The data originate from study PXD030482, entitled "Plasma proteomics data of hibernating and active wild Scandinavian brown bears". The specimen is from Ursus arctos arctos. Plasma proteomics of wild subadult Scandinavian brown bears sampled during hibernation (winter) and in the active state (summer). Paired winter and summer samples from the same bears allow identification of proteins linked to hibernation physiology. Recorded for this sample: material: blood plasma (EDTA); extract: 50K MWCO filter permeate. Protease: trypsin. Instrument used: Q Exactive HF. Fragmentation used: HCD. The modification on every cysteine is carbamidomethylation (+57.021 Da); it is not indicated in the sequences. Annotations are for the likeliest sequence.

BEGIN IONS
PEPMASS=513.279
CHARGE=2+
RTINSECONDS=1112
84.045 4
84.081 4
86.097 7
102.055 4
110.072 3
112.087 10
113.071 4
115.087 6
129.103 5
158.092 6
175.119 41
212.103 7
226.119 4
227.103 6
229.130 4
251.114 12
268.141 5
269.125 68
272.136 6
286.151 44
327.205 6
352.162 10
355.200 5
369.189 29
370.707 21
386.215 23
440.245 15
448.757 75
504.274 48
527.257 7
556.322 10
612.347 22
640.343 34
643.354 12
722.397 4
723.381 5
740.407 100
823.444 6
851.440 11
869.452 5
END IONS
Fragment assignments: 175.119: y1+; 386.215: y3+; 556.322: y5+; 643.354: y6+; 740.407: y7+; 370.707: y7++; 448.757: y8++; 286.151: b2+; 527.257: b5+; 640.343: b6+; 851.440: b8+; 158.092: y1-NH3+; 272.136: y2-NH3+; 369.189: y3-NH3+; 722.397: y7-H2O+; 723.381: y7-NH3+; 440.245: y8-NH3++; 268.141: b2-H2O+; 269.125: b2-NH3+; 102.055: a1+; 612.347: a6+; 823.444: a8+; 504.274: p-H2O++; 212.103: internal PN; 355.200: internal PSGI; 84.045: imm E-H2O; 86.097: imm L/I; 112.087: imm R-NH3
Likeliest peptide: ERPSGIPNR 0.99
Formula: C42H72N16O14; Calculated monoisotopic mass: 1024.5414 Da; Backbone bonds with an ion: 7 of 8; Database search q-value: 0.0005; Measured neutral mass: 1024.543 Da; Termini: one end was not made by the enzyme